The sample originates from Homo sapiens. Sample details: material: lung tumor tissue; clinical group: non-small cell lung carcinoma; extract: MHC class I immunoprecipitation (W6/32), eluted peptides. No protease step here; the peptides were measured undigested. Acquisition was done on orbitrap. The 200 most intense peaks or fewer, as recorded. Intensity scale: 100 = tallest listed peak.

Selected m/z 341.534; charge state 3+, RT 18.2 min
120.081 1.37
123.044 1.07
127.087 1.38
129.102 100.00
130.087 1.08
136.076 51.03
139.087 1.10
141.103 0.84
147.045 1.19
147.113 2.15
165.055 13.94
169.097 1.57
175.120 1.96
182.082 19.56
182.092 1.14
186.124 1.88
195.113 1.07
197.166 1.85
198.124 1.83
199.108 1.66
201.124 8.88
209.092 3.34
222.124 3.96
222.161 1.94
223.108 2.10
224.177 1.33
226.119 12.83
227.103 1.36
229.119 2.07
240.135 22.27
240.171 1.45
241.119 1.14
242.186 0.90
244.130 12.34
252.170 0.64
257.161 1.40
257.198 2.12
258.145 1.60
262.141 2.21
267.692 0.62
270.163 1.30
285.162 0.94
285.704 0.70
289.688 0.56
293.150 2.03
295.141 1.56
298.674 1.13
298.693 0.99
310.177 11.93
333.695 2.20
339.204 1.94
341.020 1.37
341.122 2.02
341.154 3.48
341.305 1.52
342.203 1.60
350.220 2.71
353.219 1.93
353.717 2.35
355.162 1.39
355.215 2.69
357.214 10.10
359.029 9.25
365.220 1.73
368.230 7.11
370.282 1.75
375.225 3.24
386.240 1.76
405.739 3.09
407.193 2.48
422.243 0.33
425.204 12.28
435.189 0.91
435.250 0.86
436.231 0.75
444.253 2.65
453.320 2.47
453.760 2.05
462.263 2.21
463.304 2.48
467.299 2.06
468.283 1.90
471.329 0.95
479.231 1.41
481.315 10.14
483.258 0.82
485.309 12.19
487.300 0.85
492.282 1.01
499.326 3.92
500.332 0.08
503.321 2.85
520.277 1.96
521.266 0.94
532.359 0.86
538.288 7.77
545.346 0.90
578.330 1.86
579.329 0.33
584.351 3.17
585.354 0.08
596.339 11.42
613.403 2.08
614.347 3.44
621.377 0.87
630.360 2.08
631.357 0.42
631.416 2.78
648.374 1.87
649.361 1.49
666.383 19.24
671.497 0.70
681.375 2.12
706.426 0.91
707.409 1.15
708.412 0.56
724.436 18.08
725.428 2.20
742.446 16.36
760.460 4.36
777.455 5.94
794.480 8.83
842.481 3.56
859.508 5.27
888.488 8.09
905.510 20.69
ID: VEKKIDKY (confidence 0.99)
Chemical formula: C47H79N11O14
Calculated monoisotopic mass: 1021.5808 Da
Explained intensity: 37%
Bond coverage: 7 of 7
Protein match: Large ribosomal subunit protein uL13 (RPL13A, P40429)
Protein positions: 185-192
Taxon: Homo sapiens
Fragment ions: 136.076 (Imm-Y); 182.082 (y1); 201.124 (a2); 229.119 (b2); 293.150 (y2-17); 310.177 (y2); 333.695 (y5^2); 339.204 (b3-18); 357.214 (b3); 368.230 (internal EKK-18); 370.282 (internal KKI); 386.240 (internal EKK); 407.193 (y3-18); 425.204 (y3); 462.263 (y7^2); 467.299 (b4-18); 468.283 (b4-17); 485.309 (b4); 499.326 (internal EKKI); 500.332 (internal EKKI+i); 520.277 (y4-18); 521.266 (y4-17); 538.288 (y4); 648.374 (y5-18); 649.361 (y5-17); 666.383 (y5); 777.455 (y6-17); 794.480 (y6); 905.510 (y7-18)